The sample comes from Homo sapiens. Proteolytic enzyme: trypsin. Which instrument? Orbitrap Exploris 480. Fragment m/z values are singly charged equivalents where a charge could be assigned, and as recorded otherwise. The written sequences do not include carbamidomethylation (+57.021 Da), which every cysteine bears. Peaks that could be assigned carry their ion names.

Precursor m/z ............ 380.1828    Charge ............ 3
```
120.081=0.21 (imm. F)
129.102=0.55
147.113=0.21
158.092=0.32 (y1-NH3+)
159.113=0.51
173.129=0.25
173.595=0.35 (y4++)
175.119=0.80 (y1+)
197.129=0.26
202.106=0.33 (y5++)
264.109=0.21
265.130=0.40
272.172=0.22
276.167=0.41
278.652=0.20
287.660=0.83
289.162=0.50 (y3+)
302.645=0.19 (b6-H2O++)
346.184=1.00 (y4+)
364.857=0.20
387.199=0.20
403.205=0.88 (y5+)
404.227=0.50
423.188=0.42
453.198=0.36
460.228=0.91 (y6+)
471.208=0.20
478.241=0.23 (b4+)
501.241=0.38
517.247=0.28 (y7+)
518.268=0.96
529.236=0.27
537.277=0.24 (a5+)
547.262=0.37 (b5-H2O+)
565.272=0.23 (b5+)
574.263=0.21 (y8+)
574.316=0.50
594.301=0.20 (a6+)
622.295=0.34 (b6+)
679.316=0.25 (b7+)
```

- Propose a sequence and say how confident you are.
  RFSSSGGGGGGGR - 99%

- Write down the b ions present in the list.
  b4, b5, b6 and b7.

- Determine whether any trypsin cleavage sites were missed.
  1 skipped, after R1.

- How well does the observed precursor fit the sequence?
  Calculated m/z: 380.1831; error: -0.8 ppm.